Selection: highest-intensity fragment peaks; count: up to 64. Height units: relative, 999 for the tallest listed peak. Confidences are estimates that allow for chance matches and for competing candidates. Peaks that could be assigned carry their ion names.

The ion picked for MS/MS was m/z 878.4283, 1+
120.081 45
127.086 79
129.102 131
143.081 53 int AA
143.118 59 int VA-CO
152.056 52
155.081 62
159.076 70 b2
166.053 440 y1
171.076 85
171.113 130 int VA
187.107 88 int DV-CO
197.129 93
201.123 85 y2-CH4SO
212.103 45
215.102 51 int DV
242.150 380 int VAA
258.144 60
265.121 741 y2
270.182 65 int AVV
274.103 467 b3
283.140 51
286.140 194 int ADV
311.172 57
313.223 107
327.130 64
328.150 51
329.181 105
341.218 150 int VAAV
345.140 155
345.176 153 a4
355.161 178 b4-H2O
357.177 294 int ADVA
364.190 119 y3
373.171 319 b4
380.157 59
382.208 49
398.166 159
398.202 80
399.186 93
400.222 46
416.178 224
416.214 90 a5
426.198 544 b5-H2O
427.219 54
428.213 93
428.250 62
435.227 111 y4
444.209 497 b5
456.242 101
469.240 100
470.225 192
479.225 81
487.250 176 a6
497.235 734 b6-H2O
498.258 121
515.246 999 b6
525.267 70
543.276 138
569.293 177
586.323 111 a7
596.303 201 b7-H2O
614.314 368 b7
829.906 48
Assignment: SADVAAVVM(ox)
Confidence: secure, 99%
Molecular formula: C36H63N9O14S
Monoisotopic mass: 877.4215 Da
Intensity explained: 71%
Bonds covered: 7 of 8
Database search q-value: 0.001
From protein: Protein pelota homolog (PELO, Q9BRX2)
Taxon: Homo sapiens
Observed mass: 877.421 Da

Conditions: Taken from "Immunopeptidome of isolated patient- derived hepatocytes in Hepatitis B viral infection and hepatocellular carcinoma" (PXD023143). The sample material stems from Homo sapiens. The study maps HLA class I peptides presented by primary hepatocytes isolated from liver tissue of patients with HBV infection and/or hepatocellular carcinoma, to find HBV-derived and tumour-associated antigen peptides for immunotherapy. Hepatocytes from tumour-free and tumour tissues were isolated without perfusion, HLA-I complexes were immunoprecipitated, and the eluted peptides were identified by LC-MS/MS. The sample: extract: HLA-I bound peptides (immunoprecipitation). No enzymatic digestion preceded the measurement of these peptides. Run on Orbitrap Fusion Lumos, fragmented with HCD.